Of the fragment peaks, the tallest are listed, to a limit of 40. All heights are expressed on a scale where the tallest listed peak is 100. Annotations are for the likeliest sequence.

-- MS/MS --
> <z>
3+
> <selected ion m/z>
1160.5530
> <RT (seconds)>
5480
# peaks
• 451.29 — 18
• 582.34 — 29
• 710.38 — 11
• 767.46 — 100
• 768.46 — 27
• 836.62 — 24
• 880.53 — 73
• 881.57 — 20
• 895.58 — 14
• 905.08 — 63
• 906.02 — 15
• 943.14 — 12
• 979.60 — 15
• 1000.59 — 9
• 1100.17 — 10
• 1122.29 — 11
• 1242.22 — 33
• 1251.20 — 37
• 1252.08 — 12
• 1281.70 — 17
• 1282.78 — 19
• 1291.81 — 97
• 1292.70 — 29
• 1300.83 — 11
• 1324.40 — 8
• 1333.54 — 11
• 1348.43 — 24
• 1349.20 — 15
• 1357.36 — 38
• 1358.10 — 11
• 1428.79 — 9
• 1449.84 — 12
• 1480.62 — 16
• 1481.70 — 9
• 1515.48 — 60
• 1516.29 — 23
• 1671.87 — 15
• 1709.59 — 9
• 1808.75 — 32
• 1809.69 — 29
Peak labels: y1 at 451.29, y2 at 582.34, y3 at 710.38, y4 at 767.46, y5 at 880.53, y6 at 979.60, y9 at 1281.70, y10 at 1428.79, y13 at 1671.87, y13++ at 836.62, y15++ at 943.14, y16++ at 1000.59, b6 at 895.58, b9 at 1333.54, b10 at 1480.62, b12 at 1709.59, b13 at 1808.75, b13++ at 905.08, b17++ at 1100.17, b20++ at 1251.20, b21++ at 1300.83, b22++ at 1357.36, b24++ at 1449.84, b25++ at 1515.48, b20-H2O++ at 1242.22, b21-H2O++ at 1291.81, y4 isotope at 768.46, y5 isotope at 881.57, b10 isotope at 1481.70, b13 isotope at 1809.69
Candidates, best first:
  [TMTpro]-ASPDGYDC[Carbamidomethyl]YFDNVGGEFSNTVIGQMK[TMTpro] (0.99)
Modifications: a TMTpro tag on the N-terminus, carbamidomethylation on C8 and a TMTpro tag on K26 | Molecular formula: C140[13C]14H229N33[15N]4O50S2 | Monoisotopic mass: 3478.6307 Da | Protein: Prostaglandin reductase 1 (PTGR1, Q14914) | Organism: Homo sapiens | Measured neutral mass: 3478.637 Da

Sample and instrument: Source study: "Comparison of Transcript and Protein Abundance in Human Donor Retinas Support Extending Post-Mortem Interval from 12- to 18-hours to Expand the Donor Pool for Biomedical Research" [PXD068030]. Taxonomy: Homo sapiens. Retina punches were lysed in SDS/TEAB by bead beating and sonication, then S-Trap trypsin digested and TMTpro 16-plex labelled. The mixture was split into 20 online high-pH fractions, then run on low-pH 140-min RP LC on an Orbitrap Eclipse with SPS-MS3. The sample: material: retina (macular punch inferior to fovea); mixed in multiplex: post-mortem interval 12 h and 18 h, 7 donors; fraction: high pH fraction 27% acetonitrile. Digestion of the proteins employed trypsin. Spectra from Orbitrap Eclipse, fragmentation method CID. Fragments were measured at unit resolution, so match them within 0.5 m/z.